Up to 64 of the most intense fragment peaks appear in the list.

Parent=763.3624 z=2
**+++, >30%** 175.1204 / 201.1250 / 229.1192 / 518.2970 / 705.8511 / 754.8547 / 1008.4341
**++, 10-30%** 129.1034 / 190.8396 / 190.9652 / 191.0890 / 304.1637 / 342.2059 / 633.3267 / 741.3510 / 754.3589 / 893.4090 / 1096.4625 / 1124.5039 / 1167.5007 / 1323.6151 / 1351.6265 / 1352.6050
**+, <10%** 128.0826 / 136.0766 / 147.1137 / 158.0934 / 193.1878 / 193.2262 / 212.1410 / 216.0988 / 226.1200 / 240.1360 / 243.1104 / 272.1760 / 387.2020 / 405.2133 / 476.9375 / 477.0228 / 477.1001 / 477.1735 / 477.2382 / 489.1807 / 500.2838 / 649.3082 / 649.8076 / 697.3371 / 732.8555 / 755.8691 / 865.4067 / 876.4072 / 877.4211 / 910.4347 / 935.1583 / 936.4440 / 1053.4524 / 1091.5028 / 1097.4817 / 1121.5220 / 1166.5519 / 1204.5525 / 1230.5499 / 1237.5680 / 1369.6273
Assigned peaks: none
Proposed peptide: no confident match
Precursor neutral mass: 1524.710 Da

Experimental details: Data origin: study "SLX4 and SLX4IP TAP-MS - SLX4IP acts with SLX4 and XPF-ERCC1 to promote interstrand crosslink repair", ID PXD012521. The analysed material came from Homo sapiens. Sample conditions: strain: HEK293T; material: cells; genotype: stable expression of C-terminal SFB-tagged SLX4IP; treatment: untreated; extract: tandem affinity purification (streptavidin and S-protein beads). The peptides result from digestion with trypsin. MS instrument: Q Exactive | fragmentation: HCD.